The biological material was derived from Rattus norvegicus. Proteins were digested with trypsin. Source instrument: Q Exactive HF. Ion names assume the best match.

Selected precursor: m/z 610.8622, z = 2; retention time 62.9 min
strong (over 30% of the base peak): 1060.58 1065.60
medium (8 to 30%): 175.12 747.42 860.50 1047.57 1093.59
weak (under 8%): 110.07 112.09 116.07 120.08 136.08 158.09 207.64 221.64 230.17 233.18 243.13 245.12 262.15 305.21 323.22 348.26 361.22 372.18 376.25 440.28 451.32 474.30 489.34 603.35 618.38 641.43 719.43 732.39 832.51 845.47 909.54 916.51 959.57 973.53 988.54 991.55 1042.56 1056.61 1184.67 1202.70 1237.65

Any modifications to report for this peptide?
Yes, this peptide carries a TMTpro tag on the N-terminus.

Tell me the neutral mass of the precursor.
Evaluating 2 × (m/z − 1.00728) gives 1219.710 Da.

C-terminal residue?
R = arginine.

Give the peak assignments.
175.12 y1 +R; 262.15 y2 +S; 361.22 y3 +V; 474.30 y4 +L; 603.35 y5 +E; 732.39 y6 +E; 845.47 y7 +L; 376.25 b1 +[TMTpro]-A; 489.34 b2 +L; 618.38 b3 +E; 747.42 b4 +E; 860.50 b5 +L; 959.57 b6 +V; 158.09 y1-NH3; 245.12 y2-NH3; 348.26 a1; 719.43 a4; 832.51 a5; 372.18 internal LEE; 112.09 Imm-R-NH3; 305.21 cleaved tag

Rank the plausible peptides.
[TMTpro]-ALEELVSR
Certainty: very high, 99%
Also possible: nothing close

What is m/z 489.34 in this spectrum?
The identity of the m/z 489.34 peak is b2: the first 2 residues (AL), charge 1+.

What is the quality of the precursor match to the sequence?
m/z (calc) = 610.8621; error = +0.1 ppm.

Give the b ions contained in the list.
b1, b2, b3, b4, b5 and b6.

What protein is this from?
TBC domain-containing protein (Tbc1d22b, A6JJV3), residues 379 to 386.